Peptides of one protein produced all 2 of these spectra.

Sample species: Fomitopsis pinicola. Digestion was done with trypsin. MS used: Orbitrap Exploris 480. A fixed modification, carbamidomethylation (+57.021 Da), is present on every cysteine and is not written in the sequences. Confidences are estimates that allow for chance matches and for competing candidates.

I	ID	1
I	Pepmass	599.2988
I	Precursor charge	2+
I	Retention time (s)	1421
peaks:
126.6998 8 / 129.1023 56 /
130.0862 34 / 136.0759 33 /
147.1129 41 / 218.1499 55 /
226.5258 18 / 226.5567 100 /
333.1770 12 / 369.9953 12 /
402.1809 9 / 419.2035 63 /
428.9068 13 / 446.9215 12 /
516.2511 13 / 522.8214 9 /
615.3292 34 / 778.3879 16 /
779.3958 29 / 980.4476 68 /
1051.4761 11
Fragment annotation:
y(1)-H2O	129.1023
y(1)-NH3	130.0862
Y immonium	136.0759
y(1)	147.1129
y(2)	218.1499
y(3)	333.1770
b(3)-NH3	402.1809
b(3)	419.2035
b(4)	516.2511
b(5)	615.3292
b(6)	778.3879
y(7)	779.3958
b(8)	980.4476
b(9)	1051.4761
Putative peptide: RFDPVYSDAK
Certainty: 0.99

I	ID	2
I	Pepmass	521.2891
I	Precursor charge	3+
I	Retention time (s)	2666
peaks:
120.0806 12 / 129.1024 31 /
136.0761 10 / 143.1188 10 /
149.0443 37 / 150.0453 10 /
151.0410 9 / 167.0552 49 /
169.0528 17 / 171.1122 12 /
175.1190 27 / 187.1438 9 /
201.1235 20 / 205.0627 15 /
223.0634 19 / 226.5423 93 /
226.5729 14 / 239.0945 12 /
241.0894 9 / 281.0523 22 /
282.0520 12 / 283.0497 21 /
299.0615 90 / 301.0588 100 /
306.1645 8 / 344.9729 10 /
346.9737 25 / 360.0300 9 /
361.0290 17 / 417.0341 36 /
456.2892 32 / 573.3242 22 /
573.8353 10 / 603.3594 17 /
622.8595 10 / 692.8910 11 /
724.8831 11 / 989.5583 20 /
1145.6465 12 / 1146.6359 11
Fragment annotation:
F immonium	120.0806
a(2)	143.1188
b(2)	171.1122
y(1)	175.1190
y(4)	456.2892
y(11)(2+)	573.3242
y(5)	603.3594
y(12)(2+)	622.8595
y(14)-CH4SO(2+)	692.8910
y(14)(2+)	724.8831
y(9)	989.5583
y(11)	1145.6465
Putative peptide: LGM[Oxidation]VGVNGSKFPAIR
Certainty: 0.99

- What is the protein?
  NAD-binding protein (FOMPIDRAFT_148670, S8FSR0, Fomitopsis schrenkii).

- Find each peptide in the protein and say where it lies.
  LGMVGVNGSKFPAIR (53-67), RFDPVYSDAK (169-178).

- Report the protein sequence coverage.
  Coverage: 25 of 420 residues, 6%.